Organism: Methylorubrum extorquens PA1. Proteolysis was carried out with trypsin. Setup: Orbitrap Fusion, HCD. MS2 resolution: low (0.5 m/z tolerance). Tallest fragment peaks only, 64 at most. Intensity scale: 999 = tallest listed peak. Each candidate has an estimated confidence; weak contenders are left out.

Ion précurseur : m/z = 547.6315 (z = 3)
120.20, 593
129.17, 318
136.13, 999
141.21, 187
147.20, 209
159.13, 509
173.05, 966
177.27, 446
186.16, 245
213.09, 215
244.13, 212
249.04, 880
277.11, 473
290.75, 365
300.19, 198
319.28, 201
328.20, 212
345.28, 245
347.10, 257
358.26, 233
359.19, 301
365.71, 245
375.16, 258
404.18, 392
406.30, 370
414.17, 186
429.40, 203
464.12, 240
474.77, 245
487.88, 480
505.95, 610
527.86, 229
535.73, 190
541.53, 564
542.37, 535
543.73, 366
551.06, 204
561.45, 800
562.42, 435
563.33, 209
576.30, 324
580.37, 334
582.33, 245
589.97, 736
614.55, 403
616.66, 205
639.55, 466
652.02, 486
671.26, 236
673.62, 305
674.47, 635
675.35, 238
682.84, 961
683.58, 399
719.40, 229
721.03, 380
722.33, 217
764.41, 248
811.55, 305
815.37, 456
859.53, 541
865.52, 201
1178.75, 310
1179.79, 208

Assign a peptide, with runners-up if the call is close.
IYSVGFDGWTVIKR 99%

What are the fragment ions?
y5 (616.66), y7 (859.53), y8^2 (487.88), y9^2 (561.45), y10 (1178.75), y10^2 (589.97), y11^2 (639.55), y12^2 (682.84), b2 (277.11), a2 (249.04), y13^2 or b7-18 (764.41), Imm-F (120.20), Imm-Y (136.13), Imm-W (159.13), y10+i (1179.79)

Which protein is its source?
YceI family protein (KEC54_04830, A0AAX3WHC0), residues 173 to 186; it is shared, with other genes numbering 2.